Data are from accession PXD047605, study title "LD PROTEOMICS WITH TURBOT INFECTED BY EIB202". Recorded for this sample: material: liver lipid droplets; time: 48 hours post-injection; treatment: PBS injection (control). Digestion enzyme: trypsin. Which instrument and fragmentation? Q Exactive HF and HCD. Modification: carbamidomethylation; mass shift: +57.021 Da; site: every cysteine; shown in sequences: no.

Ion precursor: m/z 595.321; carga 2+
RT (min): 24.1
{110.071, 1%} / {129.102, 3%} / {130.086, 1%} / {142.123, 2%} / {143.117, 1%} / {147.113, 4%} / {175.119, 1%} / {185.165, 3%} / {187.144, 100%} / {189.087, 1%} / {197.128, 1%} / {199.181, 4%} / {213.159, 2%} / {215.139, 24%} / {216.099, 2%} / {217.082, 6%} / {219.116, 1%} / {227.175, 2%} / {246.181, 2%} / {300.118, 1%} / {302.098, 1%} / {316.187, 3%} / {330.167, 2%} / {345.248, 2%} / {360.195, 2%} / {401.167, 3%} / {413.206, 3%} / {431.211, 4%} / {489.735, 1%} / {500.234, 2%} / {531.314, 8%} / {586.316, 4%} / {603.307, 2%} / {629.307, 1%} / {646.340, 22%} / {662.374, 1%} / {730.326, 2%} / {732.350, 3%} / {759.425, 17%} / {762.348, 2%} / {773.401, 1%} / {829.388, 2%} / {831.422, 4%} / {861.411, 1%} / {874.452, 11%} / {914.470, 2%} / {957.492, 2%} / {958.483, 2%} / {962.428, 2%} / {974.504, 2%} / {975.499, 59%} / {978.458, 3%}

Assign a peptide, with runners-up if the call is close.
TITDIN(+0.98)GEVVK
Match confidence: high
Runners-up: nothing close

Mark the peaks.
187.14 (a2), 975.50 (y9), 215.14 (b2), 646.34 (y6), 759.43 (y7), 874.45 (y8), 531.31 (y5), 217.08 (int. TD), 586.32 (precursor-H2O++), 431.21 (b4), 147.11 (y1), 129.10 (y1-H2O), 401.17 (int. DIN(+0.98)G), 316.19 (b3), 413.21 (b4-H2O), 246.18 (y2), 957.49 (y9-H2O), 345.25 (y3), 330.17 (int. ITD), 130.09 (y1-NH3), 189.09 (int. TD-CO), 302.10 (int. N(+0.98)GE), 197.13 (b2-H2O)

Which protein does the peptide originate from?
C-type lectin domain-containing protein (F2P81_003589, A0A6A4TNT4), residues 464 to 474 (not unique: other genes encoding it, 2).

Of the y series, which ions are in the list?
y1, y2, y3, y5, y6, y7, y8 and y9.